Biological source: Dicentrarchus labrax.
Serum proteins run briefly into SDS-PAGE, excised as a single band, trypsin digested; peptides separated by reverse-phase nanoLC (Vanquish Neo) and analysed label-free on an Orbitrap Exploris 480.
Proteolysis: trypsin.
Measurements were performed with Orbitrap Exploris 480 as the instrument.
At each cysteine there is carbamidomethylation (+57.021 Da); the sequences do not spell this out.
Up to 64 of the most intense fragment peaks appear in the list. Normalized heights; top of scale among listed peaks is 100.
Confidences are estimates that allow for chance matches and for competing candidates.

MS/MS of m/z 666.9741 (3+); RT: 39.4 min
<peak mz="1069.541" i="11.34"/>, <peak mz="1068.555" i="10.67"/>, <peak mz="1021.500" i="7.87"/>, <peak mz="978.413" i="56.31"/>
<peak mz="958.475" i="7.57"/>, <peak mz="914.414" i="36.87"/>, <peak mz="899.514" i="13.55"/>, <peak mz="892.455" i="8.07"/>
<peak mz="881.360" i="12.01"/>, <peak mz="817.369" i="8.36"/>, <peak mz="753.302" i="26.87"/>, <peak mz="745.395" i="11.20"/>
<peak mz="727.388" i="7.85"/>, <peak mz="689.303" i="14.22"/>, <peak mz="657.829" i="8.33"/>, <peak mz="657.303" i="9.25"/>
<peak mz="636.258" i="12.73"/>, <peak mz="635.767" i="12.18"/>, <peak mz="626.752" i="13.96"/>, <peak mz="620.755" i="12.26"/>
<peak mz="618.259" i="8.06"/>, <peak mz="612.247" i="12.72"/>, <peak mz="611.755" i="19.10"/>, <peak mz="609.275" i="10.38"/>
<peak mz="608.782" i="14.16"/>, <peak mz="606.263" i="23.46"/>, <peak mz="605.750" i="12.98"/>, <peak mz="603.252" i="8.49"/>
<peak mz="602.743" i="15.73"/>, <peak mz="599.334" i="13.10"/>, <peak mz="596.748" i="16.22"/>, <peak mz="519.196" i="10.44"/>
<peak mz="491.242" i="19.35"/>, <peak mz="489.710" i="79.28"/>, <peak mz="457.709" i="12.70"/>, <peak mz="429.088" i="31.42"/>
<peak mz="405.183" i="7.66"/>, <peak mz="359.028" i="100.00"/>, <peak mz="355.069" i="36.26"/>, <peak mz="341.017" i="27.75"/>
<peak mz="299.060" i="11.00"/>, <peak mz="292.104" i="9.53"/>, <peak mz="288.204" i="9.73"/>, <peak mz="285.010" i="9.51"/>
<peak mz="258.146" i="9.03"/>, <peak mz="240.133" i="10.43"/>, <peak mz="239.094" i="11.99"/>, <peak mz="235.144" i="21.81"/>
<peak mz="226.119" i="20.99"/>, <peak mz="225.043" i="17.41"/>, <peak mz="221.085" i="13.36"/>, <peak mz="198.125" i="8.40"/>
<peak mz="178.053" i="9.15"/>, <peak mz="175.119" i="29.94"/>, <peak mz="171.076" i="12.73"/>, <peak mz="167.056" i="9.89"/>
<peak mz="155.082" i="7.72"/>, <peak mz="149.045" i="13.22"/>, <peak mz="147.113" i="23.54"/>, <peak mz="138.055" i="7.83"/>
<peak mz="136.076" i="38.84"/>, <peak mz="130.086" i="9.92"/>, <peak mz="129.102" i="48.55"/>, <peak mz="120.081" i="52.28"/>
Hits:
1. EKM(+15.99)IVQFEPQM(+15.99)DGCVR (prob. 0.99)
Share of listed intensity explained: 36%
Bond coverage: 10 of 15
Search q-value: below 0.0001
Protein: Sex hormone-binding globulin (shbg, Q5MNV9)
Measured neutral mass: 1997.900 Da
Residues whose order the peaks leave open: E1-K2, I4-Q6, G13-V15
Peaks accounted for: imm(F) = 120.081, y1 = 175.119, b2-H2O = 240.133, b2 = 258.146, b3 = 405.183, y8-CH4SO++ = 457.709, y8++ = 489.710, y4 = 491.242, y5 = 606.263, y6-CH4SO = 689.303, b6-H2O = 727.388, b6 = 745.395, y6 = 753.302, y7 = 881.360, b7 = 892.455, y8-CH4SO = 914.414, y8 = 978.413, b8 = 1021.500